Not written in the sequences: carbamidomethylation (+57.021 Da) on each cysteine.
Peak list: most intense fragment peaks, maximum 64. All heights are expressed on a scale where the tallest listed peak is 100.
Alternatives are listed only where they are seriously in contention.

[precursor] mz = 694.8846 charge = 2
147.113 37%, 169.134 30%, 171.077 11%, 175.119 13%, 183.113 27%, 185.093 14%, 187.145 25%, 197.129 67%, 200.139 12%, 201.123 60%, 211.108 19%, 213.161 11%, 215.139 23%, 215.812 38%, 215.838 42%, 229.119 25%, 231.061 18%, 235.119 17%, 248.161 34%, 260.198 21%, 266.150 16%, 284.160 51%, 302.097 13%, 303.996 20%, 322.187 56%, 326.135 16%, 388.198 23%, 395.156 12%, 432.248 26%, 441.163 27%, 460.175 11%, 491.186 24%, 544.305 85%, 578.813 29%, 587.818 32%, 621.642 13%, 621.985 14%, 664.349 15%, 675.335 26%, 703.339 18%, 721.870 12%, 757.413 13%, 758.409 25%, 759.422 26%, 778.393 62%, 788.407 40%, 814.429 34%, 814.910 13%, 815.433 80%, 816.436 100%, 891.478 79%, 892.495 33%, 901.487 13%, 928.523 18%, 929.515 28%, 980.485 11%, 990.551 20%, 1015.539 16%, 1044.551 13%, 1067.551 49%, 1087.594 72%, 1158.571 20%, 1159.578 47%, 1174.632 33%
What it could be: {"LTSPVINTSLDTK": "99%"}
Mods: none
Calculated monoisotopic mass: 1387.7559 Da
Share of listed intensity explained: 34%
Annotation:
  147.113 y1
  187.145 a2
  197.129 b2-H2O
  215.139 b2
  248.161 y2
  284.160 b3-H2O
  544.305 y10++
  578.813 y11-H2O++
  587.818 y11++
  664.349 y6
  778.393 y7
  891.478 y8
  990.551 y9
  1087.594 y10
  1174.632 y11

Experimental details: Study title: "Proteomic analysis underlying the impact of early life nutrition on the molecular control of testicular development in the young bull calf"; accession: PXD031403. Sample origin: Bos taurus. Recorded for this sample: material: testes parenchyma. Enzyme: trypsin. Tandem mass spectra were obtained on Q Exactive by means of HCD fragmentation.